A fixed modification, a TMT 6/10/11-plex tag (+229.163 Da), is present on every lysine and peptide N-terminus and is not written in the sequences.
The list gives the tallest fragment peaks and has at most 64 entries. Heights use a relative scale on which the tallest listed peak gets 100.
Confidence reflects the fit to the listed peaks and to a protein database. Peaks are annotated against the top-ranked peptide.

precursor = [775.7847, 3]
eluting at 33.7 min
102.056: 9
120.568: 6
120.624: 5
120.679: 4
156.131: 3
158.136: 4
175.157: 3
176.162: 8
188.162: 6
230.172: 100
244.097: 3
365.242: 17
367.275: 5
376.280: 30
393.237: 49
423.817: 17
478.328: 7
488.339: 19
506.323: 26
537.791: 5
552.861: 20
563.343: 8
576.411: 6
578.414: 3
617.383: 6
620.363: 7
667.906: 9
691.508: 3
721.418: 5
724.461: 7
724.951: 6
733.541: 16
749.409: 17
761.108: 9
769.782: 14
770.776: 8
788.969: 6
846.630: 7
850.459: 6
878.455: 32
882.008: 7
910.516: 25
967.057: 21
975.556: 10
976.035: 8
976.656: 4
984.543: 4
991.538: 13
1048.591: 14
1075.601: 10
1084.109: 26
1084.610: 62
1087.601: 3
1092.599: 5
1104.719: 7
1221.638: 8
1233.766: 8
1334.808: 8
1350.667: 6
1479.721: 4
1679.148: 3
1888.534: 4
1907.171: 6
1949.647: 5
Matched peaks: 376.280 [y1 +K], 733.541 [y2 +K], 367.275 [y2²⁺], 846.630 [y3 +I], 423.817 [y3²⁺], 488.339 [y4²⁺ +E], 1104.719 [y5 +E], 552.861 [y5²⁺], 1233.766 [y6 +E], 617.383 [y6²⁺], 1334.808 [y7 +T], 667.906 [y7²⁺], 788.969 [y9²⁺ +EL], 882.008 [y11²⁺ +GE], 910.516 [y12²⁺ +G], 967.057 [y13²⁺ +L], 393.237 [b1 +Y], 506.323 [b2 +L], 563.343 [b3 +G], 620.363 [b4 +G], 749.409 [b5 +E], 878.455 [b6 +E], 991.538 [b7 +L], 1092.599 [b8 +T], 1221.638 [b9 +E], 1350.667 [b10 +E], 1479.721 [b11 +E], 365.242 [a1], 478.328 [a2], 721.418 [a5], 850.459 [a6], 769.782 [precursor-H2O³⁺], 244.097 [internal GGE], 102.056 [Imm-E], 230.172 [cleaved tag]
Peptide call: YLGGEELTEEEIKK
Reliability: 99%
Lower-ranked matches: none
Molecular formula: C96[13C]12H176N19[15N]3O33 | Theoretical neutral mass: 2324.3084 Da | Mass error: +10.3 ppm | Explained intensity: 69% | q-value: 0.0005 | Measured neutral mass: 2324.332 Da | Order not fixed by the main ion series: none

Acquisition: Proteolysis was carried out with trypsin. Fragmentation: HCD.